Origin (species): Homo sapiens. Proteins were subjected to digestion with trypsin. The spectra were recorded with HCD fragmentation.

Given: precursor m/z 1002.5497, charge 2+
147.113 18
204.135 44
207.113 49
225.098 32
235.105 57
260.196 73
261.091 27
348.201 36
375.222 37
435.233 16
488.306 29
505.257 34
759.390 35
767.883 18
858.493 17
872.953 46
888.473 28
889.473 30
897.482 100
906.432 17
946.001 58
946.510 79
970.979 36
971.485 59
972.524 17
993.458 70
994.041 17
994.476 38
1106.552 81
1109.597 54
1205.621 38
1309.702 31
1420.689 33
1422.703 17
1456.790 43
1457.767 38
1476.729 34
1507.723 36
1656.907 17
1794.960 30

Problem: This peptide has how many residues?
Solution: 17 amino acid residues.

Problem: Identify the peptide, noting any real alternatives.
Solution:
#1 IPHSIFSLHNLQEIDLK	confident

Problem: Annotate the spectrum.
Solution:
147.113,y1+
260.196,y2+
375.222,y3+
488.306,y4+
858.493,y7+
972.524,y8+
1109.597,y9+
1309.702,y11+
1456.790,y12+
1656.907,y14+
897.482,y15++
946.001,y16++
348.201,b3+
435.233,b4+
872.953,b15++
888.473,y15-H2O++
994.041,parent-NH3++
207.113,int. FS-CO
225.098,int. HS
235.105,int. FS
946.510,y16++ isotope

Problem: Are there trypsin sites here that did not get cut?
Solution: None were missed.